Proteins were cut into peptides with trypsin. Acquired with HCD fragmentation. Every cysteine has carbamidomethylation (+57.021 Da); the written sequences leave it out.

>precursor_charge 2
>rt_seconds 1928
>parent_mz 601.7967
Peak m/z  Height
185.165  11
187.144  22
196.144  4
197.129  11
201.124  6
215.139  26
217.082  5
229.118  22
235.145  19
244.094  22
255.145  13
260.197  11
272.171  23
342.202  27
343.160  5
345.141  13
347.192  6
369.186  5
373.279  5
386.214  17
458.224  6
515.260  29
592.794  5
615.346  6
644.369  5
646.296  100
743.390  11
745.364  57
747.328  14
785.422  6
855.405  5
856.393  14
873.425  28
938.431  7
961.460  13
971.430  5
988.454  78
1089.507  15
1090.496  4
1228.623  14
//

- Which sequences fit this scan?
  LTDQVMQ[+0.9840]NPR - 98%

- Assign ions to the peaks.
  646.296 y5, 988.454 y8, 745.364 y6, 515.260 y4, 873.425 y7, 215.139 b2, 272.171 y2, 187.144 a2, 244.094 internal DQ, 386.214 y3, 1089.507 y9, 856.393 y7-NH3, 255.145 y2-NH3, 345.141 internal TDQ, 197.129 b2-H2O, 458.224 b4, 343.160 internal DQV, 971.430 y8-NH3, 369.186 y3-NH3, 217.082 internal TD, 592.794 p-H2O(2+)

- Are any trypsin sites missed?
  None present.

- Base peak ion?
  The annotation at m/z 646.296 is y5, which stands for the last 5 residues (MQNPR), charge 1+.

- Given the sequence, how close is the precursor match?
  Expected m/z 601.7953; deviation +2.3 ppm.